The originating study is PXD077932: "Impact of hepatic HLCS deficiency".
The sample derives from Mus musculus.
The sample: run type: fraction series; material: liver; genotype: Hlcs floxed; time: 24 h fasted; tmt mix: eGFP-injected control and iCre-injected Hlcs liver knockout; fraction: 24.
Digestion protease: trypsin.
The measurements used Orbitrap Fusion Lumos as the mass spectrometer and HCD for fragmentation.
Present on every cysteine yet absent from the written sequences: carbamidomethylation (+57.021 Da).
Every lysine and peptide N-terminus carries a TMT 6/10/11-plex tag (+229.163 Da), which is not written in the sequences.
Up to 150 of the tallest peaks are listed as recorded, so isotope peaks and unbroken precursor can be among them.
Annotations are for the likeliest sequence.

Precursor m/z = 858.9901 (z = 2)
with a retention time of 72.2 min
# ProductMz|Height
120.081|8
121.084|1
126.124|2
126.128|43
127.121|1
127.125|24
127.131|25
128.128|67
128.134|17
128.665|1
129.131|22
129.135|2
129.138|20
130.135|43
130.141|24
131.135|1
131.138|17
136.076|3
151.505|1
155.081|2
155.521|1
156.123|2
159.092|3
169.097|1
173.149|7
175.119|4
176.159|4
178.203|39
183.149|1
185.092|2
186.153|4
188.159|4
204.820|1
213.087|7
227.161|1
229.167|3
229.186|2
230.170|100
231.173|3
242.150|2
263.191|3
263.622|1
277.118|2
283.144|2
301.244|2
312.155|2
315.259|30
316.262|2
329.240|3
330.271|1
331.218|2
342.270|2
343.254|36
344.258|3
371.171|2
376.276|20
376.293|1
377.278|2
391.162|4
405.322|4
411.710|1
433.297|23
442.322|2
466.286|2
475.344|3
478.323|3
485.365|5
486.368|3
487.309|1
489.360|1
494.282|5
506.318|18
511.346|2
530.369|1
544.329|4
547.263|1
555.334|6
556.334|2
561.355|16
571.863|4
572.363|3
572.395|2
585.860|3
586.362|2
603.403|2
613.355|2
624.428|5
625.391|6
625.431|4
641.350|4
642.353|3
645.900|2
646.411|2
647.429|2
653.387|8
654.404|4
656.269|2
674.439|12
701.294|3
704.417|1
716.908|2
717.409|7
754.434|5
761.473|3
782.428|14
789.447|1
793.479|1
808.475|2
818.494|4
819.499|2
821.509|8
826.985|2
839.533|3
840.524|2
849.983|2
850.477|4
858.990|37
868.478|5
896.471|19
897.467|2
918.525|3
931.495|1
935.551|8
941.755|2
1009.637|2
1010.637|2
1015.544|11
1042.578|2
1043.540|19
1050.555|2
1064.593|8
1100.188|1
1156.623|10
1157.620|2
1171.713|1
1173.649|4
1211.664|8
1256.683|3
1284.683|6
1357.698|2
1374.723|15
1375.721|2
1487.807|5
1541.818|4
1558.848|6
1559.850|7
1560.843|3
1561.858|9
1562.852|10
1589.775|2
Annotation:
ion	m/z
imm(F)	120.081
imm(F) isotope	121.084
reporter ion	126.124
reporter ion	126.128
reporter ion	127.121
reporter ion	127.125
reporter ion	127.131
reporter ion	128.128
reporter ion	128.134
reporter ion	129.131
reporter ion	129.135
reporter ion	129.138
reporter ion	130.135
reporter ion	130.141
reporter ion	131.135
reporter ion	131.138
imm(Y)	136.076
whole tag	230.170
whole tag isotope	231.173
int LQ	242.150
int FE	277.118
a1	315.259
a1 isotope	316.262
b1	343.254
b1 isotope	344.258
y1	376.276
y1 isotope	377.278
int FEN	391.162
y2	433.297
a2	478.323
b2	506.318
y3-NH3	544.329
y3	561.355
a3	625.391
b3	653.387
y4	674.439
a4	754.434
b4	782.428
y5	821.509
precursor-H2O^2+	849.983
precursor-NH3^2+	850.477
precursor^2+	858.990
a5	868.478
b5	896.471
b5 isotope	897.467
y6-NH3	918.525
y6	935.551
a6	1015.544
b6	1043.540
y7	1064.593
b7	1156.623
b7 isotope	1157.620
y8	1211.664
a8	1256.683
b8	1284.683
y9-NH3	1357.698
y9	1374.723
y9 isotope	1375.721
Proposed peptide: IYFENFLQGK
Probability: 99%
Precursor mass error: +0.2 ppm; Protein's organism: Mus musculus